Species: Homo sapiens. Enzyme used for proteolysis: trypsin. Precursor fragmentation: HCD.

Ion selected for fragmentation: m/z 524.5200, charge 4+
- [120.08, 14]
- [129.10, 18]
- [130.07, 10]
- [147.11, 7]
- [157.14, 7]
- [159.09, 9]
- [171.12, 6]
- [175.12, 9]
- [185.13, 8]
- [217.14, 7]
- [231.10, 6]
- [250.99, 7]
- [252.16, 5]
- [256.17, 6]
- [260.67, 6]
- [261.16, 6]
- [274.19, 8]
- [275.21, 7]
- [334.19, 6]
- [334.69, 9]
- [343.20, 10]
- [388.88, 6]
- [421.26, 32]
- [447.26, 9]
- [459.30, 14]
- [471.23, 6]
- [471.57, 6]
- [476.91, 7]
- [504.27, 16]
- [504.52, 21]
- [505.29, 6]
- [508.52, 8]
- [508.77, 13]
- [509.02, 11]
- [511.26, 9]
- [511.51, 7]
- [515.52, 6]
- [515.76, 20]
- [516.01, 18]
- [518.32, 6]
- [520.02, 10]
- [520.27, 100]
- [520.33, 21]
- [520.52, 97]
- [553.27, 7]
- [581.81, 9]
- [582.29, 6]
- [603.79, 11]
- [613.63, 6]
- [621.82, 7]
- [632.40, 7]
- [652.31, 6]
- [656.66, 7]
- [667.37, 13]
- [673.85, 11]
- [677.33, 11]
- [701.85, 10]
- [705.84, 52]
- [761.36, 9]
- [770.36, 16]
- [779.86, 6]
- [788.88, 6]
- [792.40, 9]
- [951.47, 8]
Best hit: KKPTTEGFTHDWM[Oxidation]VFVR (prob. 99%)
Mods: oxidation on M13
Calculated mass: 2094.0357 Da
Precursor error: +7.3 ppm
Matched intensity: 66%
Cleavages seen: 12 of 16
Organism: Homo sapiens
Measured neutral mass: 2094.051 Da
Peak labels: 120.08 is imm(F) | 129.10 is b(2)++ | 159.09 is imm(W) | 175.12 is y(1) | 231.10 is internal-TE | 252.16 is y(4)-NH3++ | 260.67 is y(4)++ | 274.19 is y(2) | 334.19 is b(6)-H2O++ | 334.69 is b(6)-NH3++ | 343.20 is b(6)++ | 421.26 is y(3) | 476.91 is b(12)+++ | 508.52 is parent-CH4SO++++ | 508.77 is parent-CH4SO++++ M+1 | 509.02 is parent-CH4SO++++ M+2 | 520.02 is parent-H2O++++ | 520.27 is parent-NH3++++ | 520.33 is y(4) | 520.52 is parent-NH3++++ M+1 | 553.27 is y(8)++ | 603.79 is y(9)++ | 613.63 is y(15)+++ | 621.82 is b(11)++ | 667.37 is y(5) | 673.85 is y(11)-CH4SO++ | 677.33 is y(10)++ | 705.84 is y(11)++ | 761.36 is y(12)-H2O++ | 770.36 is y(12)++ | 779.86 is b(13)-NH3++